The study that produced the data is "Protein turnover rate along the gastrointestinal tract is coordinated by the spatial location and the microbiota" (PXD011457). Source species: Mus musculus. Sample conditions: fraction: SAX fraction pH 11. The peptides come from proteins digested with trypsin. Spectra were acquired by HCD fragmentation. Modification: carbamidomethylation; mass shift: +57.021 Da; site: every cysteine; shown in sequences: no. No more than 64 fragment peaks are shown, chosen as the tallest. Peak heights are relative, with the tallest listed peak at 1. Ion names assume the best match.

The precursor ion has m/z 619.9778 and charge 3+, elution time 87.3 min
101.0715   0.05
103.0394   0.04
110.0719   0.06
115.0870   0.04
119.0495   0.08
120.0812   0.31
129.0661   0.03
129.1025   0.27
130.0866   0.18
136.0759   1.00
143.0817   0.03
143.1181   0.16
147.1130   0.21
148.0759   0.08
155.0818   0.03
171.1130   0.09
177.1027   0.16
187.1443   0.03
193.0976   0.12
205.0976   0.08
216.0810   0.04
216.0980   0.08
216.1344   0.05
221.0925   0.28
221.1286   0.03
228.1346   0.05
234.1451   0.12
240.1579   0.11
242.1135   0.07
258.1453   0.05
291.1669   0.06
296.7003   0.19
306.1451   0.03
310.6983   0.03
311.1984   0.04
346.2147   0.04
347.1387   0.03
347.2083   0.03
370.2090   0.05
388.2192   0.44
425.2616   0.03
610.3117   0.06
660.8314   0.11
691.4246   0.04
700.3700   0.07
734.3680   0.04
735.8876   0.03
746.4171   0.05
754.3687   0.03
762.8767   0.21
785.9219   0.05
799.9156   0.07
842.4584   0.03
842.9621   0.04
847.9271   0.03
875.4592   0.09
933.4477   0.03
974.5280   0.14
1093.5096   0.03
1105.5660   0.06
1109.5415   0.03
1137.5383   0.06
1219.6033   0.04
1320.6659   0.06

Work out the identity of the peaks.
y1 +K 147.1130, y2 +S 234.1451, y3 +G 291.1669, y4 +P 388.2192, y7 +RTT 746.4171, y8 +E 875.4592, y9 +V 974.5280, y10 +M 1105.5660, y11 +N 1219.6033, y11++ 610.3117, y12 +T 1320.6659, y12++ 660.8314, y13++ +F 734.3680, y14++ +G 762.8767, y16++ +GI 847.9271, b2 +YG 221.0925, y1-H2O 129.1025, y1-NH3 130.0866, y2-H2O 216.1344, y4-H2O 370.2090, y14-NH3++ 754.3687, a2 193.0976, GI-CO internal 143.1181, PG internal 155.0818, GI internal 171.1130, GF-CO internal 177.1027, GF internal 205.0976, TN internal 216.0980, GIG internal 228.1346, PGS internal 242.1135, GFT internal 306.1451, TNM internal 347.1387, immonium F 120.0812, immonium Y 136.0759

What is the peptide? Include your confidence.
YGIGFTNMVERTTPGSK
Conf.: firm

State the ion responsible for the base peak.
The peak at m/z 136.0759 belongs to immonium Y, i.e. the immonium ion of tyrosine.

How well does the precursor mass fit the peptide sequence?
Calculation gives m/z 619.9770, hence an error of +1.3 ppm.

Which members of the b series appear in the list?
b2.

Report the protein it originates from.
G/T mismatch-specific thymine DNA glycosylase (Tdg, P56581), residues 196 to 212.